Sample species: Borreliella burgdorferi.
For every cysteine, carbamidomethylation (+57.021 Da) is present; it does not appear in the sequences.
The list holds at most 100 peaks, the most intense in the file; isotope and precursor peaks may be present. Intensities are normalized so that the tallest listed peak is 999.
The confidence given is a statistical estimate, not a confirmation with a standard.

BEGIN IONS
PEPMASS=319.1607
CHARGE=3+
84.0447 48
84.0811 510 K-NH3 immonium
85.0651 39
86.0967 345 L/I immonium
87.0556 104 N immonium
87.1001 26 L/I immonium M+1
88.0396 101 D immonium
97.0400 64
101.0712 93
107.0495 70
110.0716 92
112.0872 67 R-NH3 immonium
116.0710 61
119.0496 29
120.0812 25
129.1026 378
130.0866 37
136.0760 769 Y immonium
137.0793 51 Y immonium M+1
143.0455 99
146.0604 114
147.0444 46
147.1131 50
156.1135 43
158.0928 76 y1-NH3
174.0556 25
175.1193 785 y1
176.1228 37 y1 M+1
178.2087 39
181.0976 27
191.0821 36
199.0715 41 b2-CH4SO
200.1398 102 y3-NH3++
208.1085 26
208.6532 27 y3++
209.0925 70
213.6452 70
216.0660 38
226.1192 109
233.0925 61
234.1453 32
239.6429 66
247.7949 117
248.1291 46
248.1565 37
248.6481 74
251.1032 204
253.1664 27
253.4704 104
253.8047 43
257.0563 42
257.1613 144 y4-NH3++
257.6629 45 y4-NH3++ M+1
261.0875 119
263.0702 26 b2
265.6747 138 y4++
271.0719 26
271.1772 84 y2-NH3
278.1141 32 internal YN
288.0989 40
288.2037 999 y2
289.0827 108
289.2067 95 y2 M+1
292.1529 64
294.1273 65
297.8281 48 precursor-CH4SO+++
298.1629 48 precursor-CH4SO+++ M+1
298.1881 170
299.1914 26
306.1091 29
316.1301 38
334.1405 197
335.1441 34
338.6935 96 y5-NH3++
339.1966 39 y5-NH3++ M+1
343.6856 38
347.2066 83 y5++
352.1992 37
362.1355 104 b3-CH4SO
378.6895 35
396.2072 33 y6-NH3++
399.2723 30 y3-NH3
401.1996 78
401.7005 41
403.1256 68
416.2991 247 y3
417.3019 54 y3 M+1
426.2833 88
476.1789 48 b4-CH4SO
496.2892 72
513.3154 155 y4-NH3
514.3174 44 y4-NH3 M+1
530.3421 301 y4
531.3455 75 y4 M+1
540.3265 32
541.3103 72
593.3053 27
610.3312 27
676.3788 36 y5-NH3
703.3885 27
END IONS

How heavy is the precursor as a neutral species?
By the relation M = (m/z − 1.00728) × 3, M is 954.460 Da.

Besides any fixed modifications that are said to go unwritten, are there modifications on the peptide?
Yes. What should be reported: oxidation on M1.

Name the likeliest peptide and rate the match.
M[+15.9949]DYNKLR (99%)

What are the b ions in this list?
b2.